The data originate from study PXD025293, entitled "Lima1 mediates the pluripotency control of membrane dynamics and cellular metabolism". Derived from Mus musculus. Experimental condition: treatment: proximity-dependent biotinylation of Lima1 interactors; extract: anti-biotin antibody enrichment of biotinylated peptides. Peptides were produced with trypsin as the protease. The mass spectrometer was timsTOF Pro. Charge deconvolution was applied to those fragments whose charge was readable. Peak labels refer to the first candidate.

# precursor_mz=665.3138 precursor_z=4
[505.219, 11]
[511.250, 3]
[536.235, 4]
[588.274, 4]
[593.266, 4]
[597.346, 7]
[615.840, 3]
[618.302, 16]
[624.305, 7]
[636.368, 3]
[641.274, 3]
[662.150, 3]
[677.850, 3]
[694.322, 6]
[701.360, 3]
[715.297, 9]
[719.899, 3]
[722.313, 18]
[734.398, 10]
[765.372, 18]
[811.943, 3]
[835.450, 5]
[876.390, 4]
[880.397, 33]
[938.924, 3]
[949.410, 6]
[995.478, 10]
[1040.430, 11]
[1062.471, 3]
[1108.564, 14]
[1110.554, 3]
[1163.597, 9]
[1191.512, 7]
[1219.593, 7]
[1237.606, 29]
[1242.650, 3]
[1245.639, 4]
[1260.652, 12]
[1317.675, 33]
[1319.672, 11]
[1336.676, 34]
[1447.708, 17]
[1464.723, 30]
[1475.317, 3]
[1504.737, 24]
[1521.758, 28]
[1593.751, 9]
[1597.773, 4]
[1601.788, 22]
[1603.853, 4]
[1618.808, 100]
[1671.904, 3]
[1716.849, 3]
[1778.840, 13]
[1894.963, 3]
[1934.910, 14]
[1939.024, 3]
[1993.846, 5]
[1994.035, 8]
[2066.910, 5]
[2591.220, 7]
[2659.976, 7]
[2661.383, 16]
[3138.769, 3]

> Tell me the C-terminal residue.
Arginine [R].

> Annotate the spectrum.
505.219 (b4) | 511.250 (PGQVE internal) | 597.346 (y5) | 618.302 (b5) | 734.398 (y6) | 765.372 (b6) | 835.450 (y7) | 880.397 (b7) | 938.924 (y16-NH3^2+) | 995.478 (y8) | 1040.430 (b8) | 1108.564 (y9) | 1219.593 (y10-H2O) | 1237.606 (y10) | 1336.676 (y11) | 1447.708 (y12-NH3) | 1464.723 (y12) | 1504.737 (y13-NH3) | 1521.758 (y13) | 1601.788 (y14-NH3) | 1618.808 (y14) | 1778.840 (y15)

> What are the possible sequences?
GHYFLFDC[+57.0215]PGQVELC[+57.0215]THHTALR, high, 98%

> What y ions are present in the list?
y5, y6, y7, y8, y9, y10, y11, y12, y13, y14 and y15.